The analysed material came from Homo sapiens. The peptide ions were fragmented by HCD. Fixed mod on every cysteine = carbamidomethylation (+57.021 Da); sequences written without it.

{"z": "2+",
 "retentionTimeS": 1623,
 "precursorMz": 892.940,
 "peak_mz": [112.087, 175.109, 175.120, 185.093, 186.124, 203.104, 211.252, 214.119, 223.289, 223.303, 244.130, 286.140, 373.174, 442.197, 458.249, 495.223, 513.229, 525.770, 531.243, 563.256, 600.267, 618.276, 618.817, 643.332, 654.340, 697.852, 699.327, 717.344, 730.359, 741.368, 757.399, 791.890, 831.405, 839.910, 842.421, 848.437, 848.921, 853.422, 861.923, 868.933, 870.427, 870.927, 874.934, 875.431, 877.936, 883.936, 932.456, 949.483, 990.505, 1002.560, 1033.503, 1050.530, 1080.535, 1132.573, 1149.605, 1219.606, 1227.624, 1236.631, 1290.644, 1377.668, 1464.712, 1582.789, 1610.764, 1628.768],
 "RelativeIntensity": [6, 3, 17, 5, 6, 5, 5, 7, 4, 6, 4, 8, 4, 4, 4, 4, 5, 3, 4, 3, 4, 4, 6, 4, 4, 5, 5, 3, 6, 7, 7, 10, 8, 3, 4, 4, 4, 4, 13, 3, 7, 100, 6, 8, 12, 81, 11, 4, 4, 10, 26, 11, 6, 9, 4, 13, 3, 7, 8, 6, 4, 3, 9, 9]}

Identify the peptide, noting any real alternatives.
#1 TTTSSASVTTTSNASGRR (99%)

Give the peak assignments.
175.120: y1+, 848.437: y8+, 949.483: y9+, 1050.530: y10+, 525.770: y10++, 1149.605: y11+, 1236.631: y12+, 618.817: y12++, 654.340: y13++, 697.852: y14++, 741.368: y15++, 1582.789: y16+, 791.890: y16++, 842.421: y17++, 203.104: b2+, 1610.764: b17+, 458.249: y4-NH3+, 643.332: y6-NH3+, 730.359: y7-NH3+, 831.405: y8-NH3+, 932.456: y9-NH3+, 1033.503: y10-NH3+, 1132.573: y11-NH3+, 1219.606: y12-NH3+, 1290.644: y13-NH3+, 1377.668: y14-NH3+, 1464.712: y15-NH3+, 185.093: b2-H2O+, 286.140: b3-H2O+, 373.174: b4-H2O+, 531.243: b6-H2O+, 618.276: b7-H2O+, 717.344: b8-H2O+, 175.109: a2+, 883.936: parent-H2O++, 112.087: imm(R-NH3)

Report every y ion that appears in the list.
y1, y8, y9, y10, y11, y12, y13, y14, y15, y16 and y17.

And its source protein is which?
Keratin, type I cytoskeletal 13 (KRT13, P13646), residues 434 to 451.

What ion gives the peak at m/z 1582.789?
You are looking at y16+ at m/z 1582.789, which corresponds to the last 16 residues (TSSASVTTTSNASGRR), charge 1+.